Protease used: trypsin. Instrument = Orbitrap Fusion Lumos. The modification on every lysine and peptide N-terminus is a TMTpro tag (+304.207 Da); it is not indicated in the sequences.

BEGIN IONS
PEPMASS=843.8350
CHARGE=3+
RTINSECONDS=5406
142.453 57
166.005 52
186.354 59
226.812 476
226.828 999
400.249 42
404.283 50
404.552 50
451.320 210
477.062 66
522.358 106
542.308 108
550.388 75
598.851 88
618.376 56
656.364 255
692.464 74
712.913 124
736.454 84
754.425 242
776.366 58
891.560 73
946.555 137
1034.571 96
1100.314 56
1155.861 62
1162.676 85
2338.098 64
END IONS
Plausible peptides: no peptide assigned